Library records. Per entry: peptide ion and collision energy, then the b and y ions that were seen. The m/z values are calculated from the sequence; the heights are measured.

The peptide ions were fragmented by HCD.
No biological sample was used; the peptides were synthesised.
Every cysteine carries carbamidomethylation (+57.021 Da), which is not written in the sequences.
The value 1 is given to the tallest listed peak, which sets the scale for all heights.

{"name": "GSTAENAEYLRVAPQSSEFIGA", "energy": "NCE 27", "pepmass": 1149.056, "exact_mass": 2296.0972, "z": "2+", "mzs": [1362.6648, 935.4469, 1019.4792, 1076.0212, 1291.6277, 945.9451, 1077.0291, 1006.4840, 1261.6536, 1192.5593, 407.2289, 260.1605, 631.2682, 1104.5320, 1374.7375, 1537.8009, 1587.7761, 1036.4581, 923.3741, 446.1881, 536.2715, 710.3356, 760.3108, 881.4238, 317.1456, 560.2311, 1666.8435, 1674.8082, 837.9077, 623.3035, 794.3917, 1026.5052, 990.9867, 1737.8806, 147.0764, 681.8361, 1890.8828, 246.1084], "intensities": [1.000, 0.763, 0.395, 0.242, 0.196, 0.171, 0.157, 0.132, 0.129, 0.112, 0.090, 0.075, 0.066, 0.059, 0.053, 0.050, 0.050, 0.048, 0.041, 0.041, 0.041, 0.040, 0.040, 0.037, 0.032, 0.032, 0.030, 0.027, 0.024, 0.021, 0.020, 0.020, 0.019, 0.016, 0.011, 0.010, 0.010, 0.007], "annotation": ["b13", "y9", "b19++", "b20++", "b12", "b18++", "y20++", "y10", "y12", "b11", "y4", "y3", "b7", "b21++", "y13", "y14", "b15", "b10", "b9", "b5", "y5", "y7", "b8", "b17++", "b4", "b6", "y15", "b16", "b16++", "y6", "b15++", "y19++", "y18++", "y16", "y2", "b13++", "b18", "b3"]}

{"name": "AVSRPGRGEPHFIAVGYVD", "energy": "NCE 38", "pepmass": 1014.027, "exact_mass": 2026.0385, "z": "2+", "mzs": [738.3969, 646.3364, 702.8784, 572.8021, 414.2459, 816.4419, 171.1128, 897.9736, 910.4854, 947.5078, 233.1132, 787.9312, 455.7463], "intensities": [1.000, 0.906, 0.794, 0.792, 0.503, 0.472, 0.346, 0.327, 0.310, 0.221, 0.166, 0.165, 0.154], "annotation": ["b14++", "b12++", "b13++", "b11++", "b4", "b16++", "b2", "b17++", "b9", "b18++", "y2", "b15++", "b9++"]}

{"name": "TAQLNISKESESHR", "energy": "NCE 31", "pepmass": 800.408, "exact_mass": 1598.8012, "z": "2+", "mzs": [959.4541, 1186.5811, 301.1506, 714.3655, 1072.5382, 744.3271, 615.2845, 650.3362, 1299.6652, 872.4221, 175.1190, 399.2099, 528.2776, 641.3617, 414.2347, 593.7942, 749.8840, 173.0921, 985.5313, 312.1779, 1425.6969, 1201.6060, 1427.7238, 536.7727, 728.3937], "intensities": [1.000, 0.638, 0.467, 0.371, 0.349, 0.282, 0.266, 0.256, 0.246, 0.220, 0.215, 0.185, 0.169, 0.156, 0.150, 0.139, 0.131, 0.114, 0.062, 0.058, 0.044, 0.037, 0.037, 0.034, 0.023], "annotation": ["y8", "y10", "b3", "y12++", "y9", "y6", "y5", "y11++", "y11", "y7", "y1", "y3", "b5", "b6", "b4", "y10++", "y13++", "b2", "b9", "y2", "b13", "b11", "y12", "y9++", "b7"]}

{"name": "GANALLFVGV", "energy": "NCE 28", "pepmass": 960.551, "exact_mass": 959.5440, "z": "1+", "mzs": [427.2299, 540.3140, 687.3824, 314.1459, 786.4509, 274.1761, 243.1088, 421.2445, 534.3286, 843.4723, 647.4127, 175.1077, 129.0659], "intensities": [1.000, 0.933, 0.894, 0.657, 0.459, 0.164, 0.149, 0.135, 0.122, 0.112, 0.026, 0.024, 0.014], "annotation": ["b5", "b6", "b7", "b4", "b8", "y3", "b3", "y4", "y5", "b9", "y6", "y2", "b2"]}

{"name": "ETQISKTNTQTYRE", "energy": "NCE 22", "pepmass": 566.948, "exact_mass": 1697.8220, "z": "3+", "mzs": [614.3018, 670.8439, 568.2725, 734.8732, 570.7858, 231.0975, 467.2249, 359.1561, 399.1931, 696.3311, 348.6692, 472.2402, 284.6399, 797.3788, 304.1616, 502.2564, 506.7383, 456.2145, 566.2856, 148.0604, 1012.4694, 785.3970, 911.4218, 451.7325, 559.2722, 902.4578, 776.3917, 616.8095, 1003.5055, 788.4149, 234.1161, 1227.5964], "intensities": [1.000, 0.431, 0.291, 0.214, 0.150, 0.118, 0.099, 0.086, 0.083, 0.081, 0.044, 0.038, 0.029, 0.025, 0.020, 0.016, 0.016, 0.016, 0.016, 0.015, 0.011, 0.009, 0.008, 0.008, 0.007, 0.005, 0.004, 0.004, 0.002, 0.002, 0.002, 0.001], "annotation": ["y10++", "y11++", "y4", "y12++", "y9++", "b2", "y3", "b3", "y6++", "y5", "y5++", "b4", "y4++", "y6", "y2", "b9++", "y8++", "y7++", "b10++", "y1", "y8", "y13++", "y7", "b8++", "b5", "b8", "b13++", "b11++", "b9", "b7", "y3++", "y10"]}

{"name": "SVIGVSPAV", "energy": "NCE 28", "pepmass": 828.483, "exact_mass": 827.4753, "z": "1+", "mzs": [373.2082, 286.1761, 357.2133, 543.3137, 456.2816, 642.3821, 187.1077, 300.1918, 189.1234, 711.4036, 529.2980, 640.3665, 472.2766], "intensities": [1.000, 0.975, 0.598, 0.322, 0.283, 0.213, 0.141, 0.106, 0.064, 0.060, 0.051, 0.032, 0.016], "annotation": ["y4", "y3", "b4", "b6", "b5", "y7", "b2", "b3", "y2", "b8", "y6", "b7", "y5"]}

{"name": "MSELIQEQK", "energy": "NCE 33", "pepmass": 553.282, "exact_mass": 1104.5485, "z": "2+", "mzs": [645.3566, 974.5153, 532.2725, 758.4407, 887.4833, 348.1224, 219.0798, 147.1128, 404.2140, 461.2065, 275.1714, 574.2905, 323.1819, 702.3491], "intensities": [1.000, 0.983, 0.754, 0.733, 0.662, 0.604, 0.521, 0.311, 0.306, 0.290, 0.256, 0.058, 0.046, 0.032], "annotation": ["y5", "y8", "y4", "y6", "y7", "b3", "b2", "y1", "y3", "b4", "y2", "b5", "y5++", "b6"]}

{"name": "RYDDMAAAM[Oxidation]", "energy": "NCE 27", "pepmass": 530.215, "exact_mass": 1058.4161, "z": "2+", "mzs": [166.0532, 823.3403, 894.3774, 237.0903, 752.3032, 308.1275, 681.2661, 550.2256, 412.1738, 376.6552, 435.1987, 379.1646, 447.6924, 320.1717, 341.1367, 510.2051], "intensities": [1.000, 0.817, 0.770, 0.615, 0.422, 0.127, 0.120, 0.109, 0.061, 0.060, 0.031, 0.025, 0.018, 0.005, 0.004, 0.003], "annotation": ["y1", "b7", "b8", "y2", "b6", "y3", "b5", "b4", "b7++", "b6++", "b3", "y4", "b8++", "b2", "b5++", "y5"]}

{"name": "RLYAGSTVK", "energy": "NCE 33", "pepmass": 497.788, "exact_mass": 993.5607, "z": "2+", "mzs": [147.1128, 749.3940, 848.4625, 648.3464, 246.1812, 838.4669, 561.3143], "intensities": [1.000, 0.484, 0.319, 0.166, 0.159, 0.122, 0.092], "annotation": ["y1", "b7", "b8", "b6", "y2", "y8", "b5"]}

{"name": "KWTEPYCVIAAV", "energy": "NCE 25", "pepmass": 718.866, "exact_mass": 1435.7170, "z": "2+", "mzs": [624.8077, 589.2892, 660.3263, 189.1234, 532.7471, 1064.4869, 545.2719, 1177.5710, 1248.6082, 260.1605, 483.2129, 118.0863, 965.4186, 373.2445, 892.4597, 805.3879, 1319.6453, 416.2292, 315.1815, 642.3246, 472.3130, 1021.5023, 632.3436, 403.1976], "intensities": [1.000, 0.696, 0.612, 0.568, 0.454, 0.449, 0.378, 0.319, 0.266, 0.259, 0.151, 0.144, 0.121, 0.090, 0.076, 0.059, 0.054, 0.049, 0.025, 0.022, 0.020, 0.017, 0.012, 0.007], "annotation": ["b10++", "b9++", "b11++", "y2", "b8++", "b8", "b4", "b9", "b10", "y3", "b7++", "y1", "b7", "y4", "y8", "b6", "b11", "b3", "b2", "b5", "y5", "y9", "y6", "b6++"]}